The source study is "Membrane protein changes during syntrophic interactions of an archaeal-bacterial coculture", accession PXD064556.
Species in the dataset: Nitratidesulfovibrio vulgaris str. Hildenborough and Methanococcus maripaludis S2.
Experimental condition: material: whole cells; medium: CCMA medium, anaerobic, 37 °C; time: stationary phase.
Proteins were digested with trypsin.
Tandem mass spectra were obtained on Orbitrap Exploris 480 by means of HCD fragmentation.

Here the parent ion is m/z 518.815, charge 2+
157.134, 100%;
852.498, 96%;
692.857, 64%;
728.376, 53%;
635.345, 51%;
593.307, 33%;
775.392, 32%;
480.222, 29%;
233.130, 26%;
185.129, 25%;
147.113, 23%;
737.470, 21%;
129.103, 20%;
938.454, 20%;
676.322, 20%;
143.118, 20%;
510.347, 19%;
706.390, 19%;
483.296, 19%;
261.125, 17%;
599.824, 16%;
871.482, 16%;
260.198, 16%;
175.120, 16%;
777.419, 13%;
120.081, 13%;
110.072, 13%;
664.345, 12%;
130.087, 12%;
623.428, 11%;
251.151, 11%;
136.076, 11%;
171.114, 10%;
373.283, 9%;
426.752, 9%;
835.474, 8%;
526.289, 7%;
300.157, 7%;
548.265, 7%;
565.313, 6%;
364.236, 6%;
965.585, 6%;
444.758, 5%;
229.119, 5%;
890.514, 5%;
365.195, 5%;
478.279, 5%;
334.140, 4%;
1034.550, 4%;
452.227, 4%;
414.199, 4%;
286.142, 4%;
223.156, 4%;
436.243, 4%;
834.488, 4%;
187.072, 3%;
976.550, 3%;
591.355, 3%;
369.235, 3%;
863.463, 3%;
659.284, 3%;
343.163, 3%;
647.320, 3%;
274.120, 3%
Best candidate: ALDNLHILK
Assignment confidence: 0.99
Other contenders: none found
Modifications: none
Intensity explained: 50%
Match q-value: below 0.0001
From protein: Cell shape-determining protein MreB (mreB-1, Q72DZ0)
Species: Nitratidesulfovibrio vulgaris
Observed mass: 1035.615 Da
Order taken from the database: none
Assigned peaks: 147.113 [y1], 260.198 [y2], 373.283 [y3], 510.347 [y4], 623.428 [y5], 737.470 [y6], 369.235 [y6++], 852.498 [y7], 426.752 [y7++], 965.585 [y8], 483.296 [y8++], 185.129 [b2], 300.157 [b3], 414.199 [b4], 664.345 [b6], 890.514 [b8], 129.103 [y1-H2O], 130.087 [y1-NH3], 834.488 [y7-H2O], 835.474 [y7-NH3], 647.320 [b6-NH3], 157.134 [a2], 223.156 [int. LH-CO], 229.119 [int. LD], 251.151 [int. LH], 343.163 [int. LDN], 364.236 [int. LHI], 365.195 [int. NLH], 478.279 [int. NLHI], 480.222 [int. DNLH], 110.072 [Imm-H]